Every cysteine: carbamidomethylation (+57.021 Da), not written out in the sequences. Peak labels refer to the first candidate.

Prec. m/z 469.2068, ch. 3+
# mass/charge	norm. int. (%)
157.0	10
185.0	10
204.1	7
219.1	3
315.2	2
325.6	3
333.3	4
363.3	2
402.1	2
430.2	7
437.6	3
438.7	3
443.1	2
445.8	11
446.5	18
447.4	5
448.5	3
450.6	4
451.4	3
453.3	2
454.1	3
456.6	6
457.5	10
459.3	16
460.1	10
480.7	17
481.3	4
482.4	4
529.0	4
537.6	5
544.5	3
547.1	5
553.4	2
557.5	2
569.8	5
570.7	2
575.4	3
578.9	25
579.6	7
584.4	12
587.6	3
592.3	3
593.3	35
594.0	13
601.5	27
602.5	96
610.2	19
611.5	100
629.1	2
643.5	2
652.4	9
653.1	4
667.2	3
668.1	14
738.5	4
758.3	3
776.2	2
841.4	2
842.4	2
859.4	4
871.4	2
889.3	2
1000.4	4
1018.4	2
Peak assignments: -
What it could be: no peptide assigned

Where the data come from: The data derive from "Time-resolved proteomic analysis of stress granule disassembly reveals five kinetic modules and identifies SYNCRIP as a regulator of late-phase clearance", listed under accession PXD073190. Sample origin: Homo sapiens. The sample: strain: HEK293T; material: stress granule cores (cells); genotype: Halo-FLAG-G3BP1 expression; treatment: sodium arsenite stress then recovery, VL1 UV crosslinking; dose: 300 µM arsenite, 30 min; extract: anti-FLAG immunoprecipitation of G3BP1-proximal proteins. Digested with trypsin. Fragmentation: CID; instrument: LTQ Orbitrap. MS2 resolution: low (0.5 m/z tolerance).